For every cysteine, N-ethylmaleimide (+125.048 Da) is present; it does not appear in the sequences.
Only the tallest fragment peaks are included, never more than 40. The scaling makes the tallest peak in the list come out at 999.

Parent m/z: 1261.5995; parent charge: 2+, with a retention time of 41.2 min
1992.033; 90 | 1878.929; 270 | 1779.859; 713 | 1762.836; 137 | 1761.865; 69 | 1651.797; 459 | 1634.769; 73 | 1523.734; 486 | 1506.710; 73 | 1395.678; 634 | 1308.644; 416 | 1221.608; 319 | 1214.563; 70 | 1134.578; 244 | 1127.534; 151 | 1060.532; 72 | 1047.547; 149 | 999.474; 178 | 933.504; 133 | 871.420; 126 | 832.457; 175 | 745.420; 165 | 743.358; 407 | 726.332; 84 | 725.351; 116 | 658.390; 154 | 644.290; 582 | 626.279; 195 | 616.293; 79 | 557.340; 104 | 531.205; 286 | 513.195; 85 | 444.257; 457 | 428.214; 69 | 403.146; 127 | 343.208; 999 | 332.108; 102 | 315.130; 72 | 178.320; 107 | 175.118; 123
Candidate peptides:
#1 TDDAQLVQQQSSSSNTSSTLTPAR, 99%
Mods: none; Elemental formula: C100H168N32O44; Mass error: -1.9 ppm; Backbone bonds with an ion: 20 of 23; Protein's organism: Rhodotorula toruloides; Precursor neutral mass: 2521.184 Da; Residues whose order the peaks leave open: T1-D3, P22-A23
Fragment ions:
1992.033; 90 "?" | 1878.929; 270 "y18" | 1779.859; 713 "y17" | 1762.836; 137 "y17-NH3" | 1761.865; 69 "?" | 1651.797; 459 "y16" | 1634.769; 73 "y16-NH3" | 1523.734; 486 "y15" | 1506.710; 73 "y15-NH3" | 1395.678; 634 "y14" | 1308.644; 416 "y13" | 1221.608; 319 "y12" | 1214.563; 70 "b11" | 1134.578; 244 "y11" | 1127.534; 151 "b10" | 1060.532; 72 "y20++" | 1047.547; 149 "y10" | 999.474; 178 "b9" | 933.504; 133 "y9" | 871.420; 126 "b8" | 832.457; 175 "y8" | 745.420; 165 "y7" | 743.358; 407 "b7" | 726.332; 84 "b7-NH3" | 725.351; 116 "b7-H2O" | 658.390; 154 "y6" | 644.290; 582 "b6" | 626.279; 195 "b6-H2O" | 616.293; 79 "a6" | 557.340; 104 "y5" | 531.205; 286 "b5" | 513.195; 85 "b5-H2O" | 444.257; 457 "y4" | 428.214; 69 "DAQL internal" | 403.146; 127 "b4" | 343.208; 999 "y3" | 332.108; 102 "b3" | 315.130; 72 "DAQ internal" | 178.320; 107 "?" | 175.118; 123 "y1"

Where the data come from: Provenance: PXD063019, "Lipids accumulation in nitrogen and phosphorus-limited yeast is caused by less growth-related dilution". Species listed for the study: Yarrowia lipolytica and Rhodotorula toruloides. Recorded for this sample: strain: IFO0880; material: cells; method: label-free data-dependent acquisition, Orbitrap Fusion Lumos. Protease: trypsin. Which fragmentation method? HCD.